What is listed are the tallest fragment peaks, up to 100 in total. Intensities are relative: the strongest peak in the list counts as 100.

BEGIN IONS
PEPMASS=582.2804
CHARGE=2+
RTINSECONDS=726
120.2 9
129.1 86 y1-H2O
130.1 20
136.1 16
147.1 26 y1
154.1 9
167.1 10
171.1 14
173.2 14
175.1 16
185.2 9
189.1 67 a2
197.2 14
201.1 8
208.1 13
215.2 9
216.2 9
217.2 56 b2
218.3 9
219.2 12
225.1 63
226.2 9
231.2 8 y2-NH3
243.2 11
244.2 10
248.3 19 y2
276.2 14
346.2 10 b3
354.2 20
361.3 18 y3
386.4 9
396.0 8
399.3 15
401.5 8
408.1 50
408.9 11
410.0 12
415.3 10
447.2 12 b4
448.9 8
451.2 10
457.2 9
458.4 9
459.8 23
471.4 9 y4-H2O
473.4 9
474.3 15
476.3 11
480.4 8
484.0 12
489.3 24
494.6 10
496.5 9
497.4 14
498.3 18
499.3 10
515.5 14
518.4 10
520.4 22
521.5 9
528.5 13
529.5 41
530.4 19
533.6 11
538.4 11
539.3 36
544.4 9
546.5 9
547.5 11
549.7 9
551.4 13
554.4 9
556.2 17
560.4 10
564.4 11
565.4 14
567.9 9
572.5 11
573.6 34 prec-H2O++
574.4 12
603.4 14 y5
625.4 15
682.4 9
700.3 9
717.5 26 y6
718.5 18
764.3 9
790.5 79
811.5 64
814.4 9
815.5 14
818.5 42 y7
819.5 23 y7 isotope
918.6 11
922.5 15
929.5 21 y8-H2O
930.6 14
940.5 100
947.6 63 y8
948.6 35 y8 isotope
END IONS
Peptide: SEETNNQLTK, confident
Chemical formula: C46H78N14O21
Monoisotopic mass: 1162.5466 Da
Bond coverage: 7 of 9
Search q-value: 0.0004
Order taken from the database: S1-E2, N6-Q7

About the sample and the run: The sample under study is from Exaiptasia diaphana. Conditions of this sample: material: host tissue fraction (symbionts removed). The sample was digested using trypsin. Which instrument and fragmentation? Orbitrap Fusion Lumos and HCD. The fragment scans are low resolution (about ±0.5 m/z).